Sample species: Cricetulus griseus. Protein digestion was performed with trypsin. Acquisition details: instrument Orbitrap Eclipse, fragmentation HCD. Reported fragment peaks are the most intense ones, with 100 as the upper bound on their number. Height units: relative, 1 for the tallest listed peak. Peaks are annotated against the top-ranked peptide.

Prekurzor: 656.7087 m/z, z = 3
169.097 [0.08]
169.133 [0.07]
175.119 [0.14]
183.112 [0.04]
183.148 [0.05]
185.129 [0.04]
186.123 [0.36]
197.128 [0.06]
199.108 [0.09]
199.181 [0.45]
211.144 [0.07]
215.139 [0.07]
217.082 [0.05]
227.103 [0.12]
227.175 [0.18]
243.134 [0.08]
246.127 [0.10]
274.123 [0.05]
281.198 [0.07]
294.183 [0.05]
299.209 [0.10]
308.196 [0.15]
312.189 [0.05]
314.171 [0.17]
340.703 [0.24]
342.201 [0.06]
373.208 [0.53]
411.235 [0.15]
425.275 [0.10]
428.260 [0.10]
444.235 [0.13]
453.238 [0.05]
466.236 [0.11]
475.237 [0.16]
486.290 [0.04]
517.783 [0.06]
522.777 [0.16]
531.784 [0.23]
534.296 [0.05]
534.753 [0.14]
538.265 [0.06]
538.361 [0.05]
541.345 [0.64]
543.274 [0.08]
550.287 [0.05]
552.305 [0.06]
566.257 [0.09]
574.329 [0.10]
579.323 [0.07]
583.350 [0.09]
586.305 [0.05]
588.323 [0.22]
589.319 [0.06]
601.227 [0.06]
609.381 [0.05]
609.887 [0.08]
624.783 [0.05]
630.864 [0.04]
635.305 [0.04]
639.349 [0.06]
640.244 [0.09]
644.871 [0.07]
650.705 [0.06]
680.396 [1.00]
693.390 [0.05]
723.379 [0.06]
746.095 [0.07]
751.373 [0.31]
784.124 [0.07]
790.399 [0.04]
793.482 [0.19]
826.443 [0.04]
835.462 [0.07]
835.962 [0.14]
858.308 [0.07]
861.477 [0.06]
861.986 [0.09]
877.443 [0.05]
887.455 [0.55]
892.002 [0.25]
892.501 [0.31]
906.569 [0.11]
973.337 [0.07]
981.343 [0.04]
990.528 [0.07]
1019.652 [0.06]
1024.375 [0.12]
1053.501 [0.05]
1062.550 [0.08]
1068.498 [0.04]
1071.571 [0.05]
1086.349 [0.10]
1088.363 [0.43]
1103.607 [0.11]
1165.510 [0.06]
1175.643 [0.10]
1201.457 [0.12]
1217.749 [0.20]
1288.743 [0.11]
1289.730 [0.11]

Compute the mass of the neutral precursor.
Subtract 1.00728 from the m/z and multiply the result by 3: 1967.104 Da.

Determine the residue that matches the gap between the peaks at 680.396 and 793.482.
The observed gap, 113.086, agrees with the residue mass of leucine or isoleucine (L/I), 113.084.

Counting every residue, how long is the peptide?
Length: 18 residues.

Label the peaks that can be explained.
373.208	y3 +PEK
486.290	y4 +L
583.350	y5 +P
680.396	y6 +P
340.703	y6(2+)
793.482	y7 +I
906.569	y8 +I
1019.652	y9 +L
1217.749	y11 +PT
609.381	y11(2+)
835.462	y15(2+)
892.002	y16(2+) +L
186.123	b2 +GK
299.209	b3 +L
543.274	b5 +ED
751.373	b7 +AH
475.237	b9(2+) +PT
1062.550	b10 +L
531.784	b10(2+)
1175.643	b11 +I
588.323	b11(2+)
1288.743	b12 +I
644.871	b12(2+)
693.390	b13(2+) +P
826.443	y15-H2O(2+)
169.097	b2-NH3
281.198	b3-H2O
466.236	b9-H2O(2+)
522.777	b10-H2O(2+)
579.323	b11-H2O(2+)
723.379	a7
650.705	p-H2O(3+)
183.148	IP-CO internal
197.128	TL-H2O internal
199.108	PT internal
199.181	LI-CO internal
211.144	IP internal
215.139	TL internal
227.103	PE internal
227.175	LI internal
243.134	LE internal
294.183	PTL-H2O internal
308.196	IPP internal
312.189	PTL internal
425.275	PTLI internal
534.296	PPLPE internal
538.361	PTLII internal
835.962	y15(2+) isotope
892.501	y16(2+) isotope

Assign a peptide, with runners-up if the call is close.
GKLEDAHPTLIIPPLPEK 0.99

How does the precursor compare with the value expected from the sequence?
m/z calculated: 656.7103. Resulting error: -2.5 ppm.

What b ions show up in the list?
b2, b3, b5, b7, b9, b10, b11, b12 and b13.